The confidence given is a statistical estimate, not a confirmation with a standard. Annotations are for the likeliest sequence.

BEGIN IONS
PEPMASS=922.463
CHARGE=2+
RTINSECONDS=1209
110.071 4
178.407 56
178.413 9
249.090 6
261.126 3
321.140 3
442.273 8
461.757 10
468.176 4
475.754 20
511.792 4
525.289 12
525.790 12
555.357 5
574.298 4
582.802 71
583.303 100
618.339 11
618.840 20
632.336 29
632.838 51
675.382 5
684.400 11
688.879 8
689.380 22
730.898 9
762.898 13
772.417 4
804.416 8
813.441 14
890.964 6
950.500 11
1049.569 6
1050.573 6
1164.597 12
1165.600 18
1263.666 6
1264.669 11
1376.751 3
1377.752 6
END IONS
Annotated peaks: y3 +TSN (321.14) | y4 +M[Oxidation] (468.18) | b1 +[TMTpro]-H (442.27) | b2 +L (555.36) | b3 +E (684.40) | b4 +E (813.44) | b5 +H (950.50) | b6 +V (1049.57) | b6++ (525.29) | b7 +D (1164.60) | b7++ (582.80) | b8 +V (1263.67) | b8++ (632.34) | b9 +L (1376.75) | b9++ (688.88) | imm(H) (110.07) | b6++ isotope (525.79) | b7++ isotope (583.30) | b6 isotope (1050.57)
Sequences that fit:
1. [TMTpro]-HLEEHVDVLM[Oxidation]TSN, high, 99%
Modified residues: a TMTpro tag on the N-terminus and oxidation on M10
Molecular formula: C72[13C]7H127N19[15N]2O27S
Calculated monoisotopic mass: 1842.9107 Da
Bonds covered: 10 of 12
Species: Homo sapiens
Precursor neutral mass: 1842.911 Da
Order not fixed by the main ion series: T11-N13

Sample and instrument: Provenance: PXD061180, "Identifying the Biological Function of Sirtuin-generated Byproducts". The sample is from Homo sapiens. Sample details: strain: HCT116; material: cell lysate; extract: soluble fraction after 48-58 °C heat gradient; multiplexed treatments: water control, O-acetyl-ADP-ribose, ADP-ribose, nicotinamide, NAD, AMP (1 mM each). The proteins underwent trypsin digestion. The instrument in this experiment was Orbitrap Fusion Lumos; ions were fragmented by HCD.